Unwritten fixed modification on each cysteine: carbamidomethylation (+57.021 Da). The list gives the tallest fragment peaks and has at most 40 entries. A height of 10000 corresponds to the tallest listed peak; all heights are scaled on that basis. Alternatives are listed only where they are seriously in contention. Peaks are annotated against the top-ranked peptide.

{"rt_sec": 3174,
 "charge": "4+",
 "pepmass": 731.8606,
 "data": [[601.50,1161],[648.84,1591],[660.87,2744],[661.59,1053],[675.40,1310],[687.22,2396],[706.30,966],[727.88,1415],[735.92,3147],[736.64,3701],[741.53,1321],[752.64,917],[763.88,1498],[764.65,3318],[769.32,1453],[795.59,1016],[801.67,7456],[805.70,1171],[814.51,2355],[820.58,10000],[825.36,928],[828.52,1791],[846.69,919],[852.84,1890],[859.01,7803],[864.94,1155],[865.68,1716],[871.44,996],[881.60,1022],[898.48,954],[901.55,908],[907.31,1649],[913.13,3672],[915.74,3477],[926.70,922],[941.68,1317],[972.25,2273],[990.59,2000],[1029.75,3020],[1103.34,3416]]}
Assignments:
763.88: y16^2
814.51: y17^2
864.94: y18^2
915.74: y19^2
972.25: y20^2
1029.75: y21^2
1103.34: y22^2
735.92: y22^3
913.13: y27^3
Putative IDs:
* GMYDGPVFDLTTTPKGGTPAGSTRGSPTR, 0.90
Modified residues: none
Molecular formula: C125H198N36O43S
Calculated monoisotopic mass: 2923.4134 Da
Matched intensity: 26%
Bonds covered: 8 of 28
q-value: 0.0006
From protein: Dihydropyrimidinase-related protein 3 isoform X1 (DPYSL3, A0A6J0UNJ9)
Observed mass: 2923.413 Da
Residues the ladder does not order: G1-M2, Y3-V7, P14-R29

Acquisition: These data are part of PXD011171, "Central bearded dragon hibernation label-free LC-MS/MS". The sample was taken from Pogona vitticeps. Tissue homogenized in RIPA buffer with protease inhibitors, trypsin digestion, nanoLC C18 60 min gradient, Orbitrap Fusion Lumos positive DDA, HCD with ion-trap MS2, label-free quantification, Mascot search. The digestion used trypsin. Spectra from Orbitrap Fusion Lumos. Fragment tolerance: 0.5 m/z.